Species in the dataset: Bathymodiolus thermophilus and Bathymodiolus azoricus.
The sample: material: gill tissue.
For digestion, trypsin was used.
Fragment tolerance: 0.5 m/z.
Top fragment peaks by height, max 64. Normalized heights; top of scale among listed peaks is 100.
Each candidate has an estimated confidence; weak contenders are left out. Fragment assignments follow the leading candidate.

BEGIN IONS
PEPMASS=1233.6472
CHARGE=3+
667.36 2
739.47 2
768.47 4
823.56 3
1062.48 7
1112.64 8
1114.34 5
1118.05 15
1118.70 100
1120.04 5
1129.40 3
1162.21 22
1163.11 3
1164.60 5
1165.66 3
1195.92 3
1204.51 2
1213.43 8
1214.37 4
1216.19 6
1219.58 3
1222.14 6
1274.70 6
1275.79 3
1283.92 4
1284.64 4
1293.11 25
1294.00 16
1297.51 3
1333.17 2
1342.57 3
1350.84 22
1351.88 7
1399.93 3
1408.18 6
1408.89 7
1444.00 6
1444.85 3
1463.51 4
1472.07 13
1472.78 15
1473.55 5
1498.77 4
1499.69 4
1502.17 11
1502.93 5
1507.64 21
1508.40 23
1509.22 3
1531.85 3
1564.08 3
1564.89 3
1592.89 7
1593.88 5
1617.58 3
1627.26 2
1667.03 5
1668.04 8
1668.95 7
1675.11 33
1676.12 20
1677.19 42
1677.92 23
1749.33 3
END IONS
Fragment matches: y34^3 at 1118.70 | y34^2 at 1677.19 | b34^2 at 1675.11 | y25^2 at 1293.11 | y26^2 at 1350.84 | y35^3 at 1162.21 | y30^2 at 1507.64 | y29^2 at 1472.07 | b24^2 at 1213.43 | y34-H2O^3 or y34-NH3^3 at 1112.64 | y32^2 at 1592.89 | y27^2 at 1408.18 | y13 at 1274.70 | y28^2 at 1444.00 | b12 at 1114.34 | y23^2 at 1164.60 | y13 isotope at 1275.79 | y15 at 1531.85 | y22^2 at 1129.40 | b33^2 at 1617.58
Candidate: NTMPAGIAGADDEKASGIELIITRPLGGAQLTAN[Deamidated]FGK
Reliability: 70%
Could also be: NTMPAGIAGADDEKASGIELIITRPLGGAQ[Deamidated]LTANFGK, probability 15%; none of these, probability 15%
Too few site-determining ions to place the modification firmly.